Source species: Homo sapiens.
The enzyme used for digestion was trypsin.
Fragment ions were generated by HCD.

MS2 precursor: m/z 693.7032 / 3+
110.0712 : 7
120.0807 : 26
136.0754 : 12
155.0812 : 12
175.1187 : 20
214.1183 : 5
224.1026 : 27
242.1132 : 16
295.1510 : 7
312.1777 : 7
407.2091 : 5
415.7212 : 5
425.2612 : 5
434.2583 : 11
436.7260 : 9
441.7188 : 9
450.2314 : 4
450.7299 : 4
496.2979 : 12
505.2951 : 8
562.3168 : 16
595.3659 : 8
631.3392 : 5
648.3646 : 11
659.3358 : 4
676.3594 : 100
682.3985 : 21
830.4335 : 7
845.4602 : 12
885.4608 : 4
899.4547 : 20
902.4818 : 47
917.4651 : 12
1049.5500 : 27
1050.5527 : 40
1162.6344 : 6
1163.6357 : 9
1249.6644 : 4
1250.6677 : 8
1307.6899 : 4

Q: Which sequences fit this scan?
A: [+304.2071]-EAGNPGSLFGYSVALHR
How sure: 0.99
Alternative assignments: none

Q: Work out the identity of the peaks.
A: 175.1187 y1, 312.1777 y2, 425.2612 y3, 496.2979 y4, 595.3659 y5, 682.3985 y6, 845.4602 y7, 902.4818 y8, 1049.5500 y9, 1162.6344 y10, 1249.6644 y11, 434.2583 b1, 505.2951 b2, 562.3168 b3, 676.3594 b4, 830.4335 b6, 917.4651 b7, 295.1510 y2-NH3, 885.4608 y8-NH3, 659.3358 b4-NH3, 899.4547 b7-H2O, 648.3646 a4, 155.0812 internal PG, 224.1026 internal PGS-H2O, 242.1132 internal PGS, 110.0712 Imm-H, 120.0807 Imm-F, 136.0754 Imm-Y

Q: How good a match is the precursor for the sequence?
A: Computed m/z 693.7029, giving +0.4 ppm error.

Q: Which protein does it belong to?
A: Integrin alpha-3 (ITGA3, P26006), residues 44 to 60.